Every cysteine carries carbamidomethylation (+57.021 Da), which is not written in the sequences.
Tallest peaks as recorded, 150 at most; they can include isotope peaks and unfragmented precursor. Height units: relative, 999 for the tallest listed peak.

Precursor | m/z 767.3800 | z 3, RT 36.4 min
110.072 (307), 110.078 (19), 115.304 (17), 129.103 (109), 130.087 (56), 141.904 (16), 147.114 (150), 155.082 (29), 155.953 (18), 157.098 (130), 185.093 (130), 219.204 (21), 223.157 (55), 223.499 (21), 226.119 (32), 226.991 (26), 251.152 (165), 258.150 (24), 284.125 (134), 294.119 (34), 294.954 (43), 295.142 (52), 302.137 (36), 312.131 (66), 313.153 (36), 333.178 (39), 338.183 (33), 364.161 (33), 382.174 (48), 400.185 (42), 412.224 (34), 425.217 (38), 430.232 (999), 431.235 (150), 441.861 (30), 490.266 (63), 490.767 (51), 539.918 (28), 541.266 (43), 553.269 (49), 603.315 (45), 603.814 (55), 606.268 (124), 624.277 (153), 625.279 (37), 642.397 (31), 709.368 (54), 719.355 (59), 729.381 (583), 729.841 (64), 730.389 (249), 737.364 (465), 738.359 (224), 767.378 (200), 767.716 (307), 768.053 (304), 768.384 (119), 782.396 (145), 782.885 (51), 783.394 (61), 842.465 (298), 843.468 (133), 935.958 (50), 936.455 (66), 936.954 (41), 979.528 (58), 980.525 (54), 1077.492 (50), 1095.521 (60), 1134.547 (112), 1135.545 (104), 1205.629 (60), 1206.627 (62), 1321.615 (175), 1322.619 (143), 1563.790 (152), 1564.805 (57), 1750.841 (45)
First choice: SPQSSHLPSSSPEHLGLEPGEK 99%
Chemical formula: C98H154N28O36
Cleavages seen: 12 of 21
Protein match: Interleukin-4 receptor subunit alpha (IL4R, P24394)
Protein positions: 664-685
Species: Homo sapiens
Observed mass: 2299.118 Da
Peak identities: 147.11 (y1), 333.18 (y3), 430.23 (y4), 729.38 (y7), 842.47 (y8), 979.53 (y9), 490.27 (y9 2+), 1205.63 (y11), 603.32 (y11 2+), 1563.79 (y15), 782.40 (y15 2+), 185.09 (b2), 313.15 (b3), 400.19 (b4), 624.28 (b6), 737.36 (b7), 1095.52 (b11), 1321.62 (b13), 729.84 (b14 2+), 935.96 (b18 2+), 129.10 (y1-H2O), 130.09 (y1-NH3), 258.15 (y2-H2O), 412.22 (y4-H2O), 541.27 (y5-H2O), 295.14 (b3-H2O), 382.17 (b4-H2O), 606.27 (b6-H2O), 719.36 (b7-H2O), 1077.49 (b11-H2O), 157.10 (a2), 709.37 (a7), 767.38 (prec 3+), 155.08 (int. PG), 223.16 (int. HL-CO), 226.12 (int. PQ), 251.15 (int. HL), 284.13 (int. EPG), 294.12 (int. SSH-H2O), 312.13 (int. SSH), 338.18 (int. SHL), 364.16 (int. PEH), 425.22 (int. SSHL), 110.07 (Imm-H), 431.24 (y4 iso1), 490.77 (y9 2+ iso1), 603.81 (y11 2+ iso1), 625.28 (b6 iso1), 730.39 (y7 iso1), 767.72 (prec 3+ iso1), 768.05 (prec 3+ iso2), 768.38 (prec 3+ iso3), 843.47 (y8 iso1), 936.46 (b18 2+ iso1), 936.95 (b18 2+ iso2), 980.53 (y9 iso1), 1206.63 (y11 iso1), 1322.62 (b13 iso1), 1564.81 (y15 iso1)

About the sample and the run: Species: Homo sapiens. Proteins were digested with trypsin. Fragmented using HCD.